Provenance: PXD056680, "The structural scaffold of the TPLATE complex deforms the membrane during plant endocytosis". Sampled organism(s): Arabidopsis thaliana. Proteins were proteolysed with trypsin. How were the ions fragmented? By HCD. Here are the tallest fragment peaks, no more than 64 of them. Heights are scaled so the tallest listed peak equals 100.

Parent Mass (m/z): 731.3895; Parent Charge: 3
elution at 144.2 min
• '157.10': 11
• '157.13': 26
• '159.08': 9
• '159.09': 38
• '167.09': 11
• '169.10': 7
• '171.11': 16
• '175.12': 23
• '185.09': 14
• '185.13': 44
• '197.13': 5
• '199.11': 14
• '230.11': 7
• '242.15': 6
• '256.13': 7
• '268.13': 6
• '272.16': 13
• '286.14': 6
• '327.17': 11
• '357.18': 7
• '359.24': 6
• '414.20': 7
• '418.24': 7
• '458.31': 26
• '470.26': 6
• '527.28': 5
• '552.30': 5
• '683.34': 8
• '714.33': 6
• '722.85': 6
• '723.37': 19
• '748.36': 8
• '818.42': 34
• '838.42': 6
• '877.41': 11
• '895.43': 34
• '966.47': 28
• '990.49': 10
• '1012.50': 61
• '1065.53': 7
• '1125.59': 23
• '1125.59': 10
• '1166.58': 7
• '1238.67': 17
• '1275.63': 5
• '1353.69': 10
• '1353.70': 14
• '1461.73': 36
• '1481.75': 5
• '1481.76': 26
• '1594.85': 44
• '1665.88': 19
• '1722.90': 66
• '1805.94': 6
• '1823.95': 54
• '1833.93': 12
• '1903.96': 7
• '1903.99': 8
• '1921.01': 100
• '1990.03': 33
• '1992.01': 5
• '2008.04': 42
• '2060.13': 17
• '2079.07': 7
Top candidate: LASPTGALQDILH[Carbamidomethyl]MNDVLAR
Conf.: fairly confident
Modifications: carbamidomethylation on H13
Theoretical neutral mass: 2191.1419 Da
Precursor mass error: +2.2 ppm
Share of listed intensity explained: 70%
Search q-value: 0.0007
Precursor neutral mass: 2191.147 Da
Order not fixed by the main ion series: M14-D16, L18-A19
Assignments:
y17+: 1921.01
y15+: 1722.90
y8+: 1012.50
y16+: 1823.95
b2+: 185.13
y13+: 1594.85
y18+: 2008.04
y7+: 818.42
y18-H2O+: 1990.03
a2+: 157.13
y4+: 458.31
y9+: 1125.59
y1+: 175.12
y14+: 1665.88
y10+: 1238.67
internal PT-CO: 171.11
internal SP: 185.09
internal PT: 199.11
b3+: 272.16
b17+: 1833.93
internal PTGA: 327.17
internal SP-CO: 157.10
y11+: 1353.69
internal AS: 159.08
internal TGA: 230.11
y19+: 2079.07
y17-NH3+: 1903.96
internal LQD: 357.18
internal ASP: 256.13
y16-H2O+: 1805.94
y3+: 359.24
internal SPT-H2O: 268.13
internal LQ: 242.15
b5+: 470.26
internal SPT: 286.14
b6+: 527.28
internal ILH[Carbamidomethyl]M: 552.30
y12+: 1481.75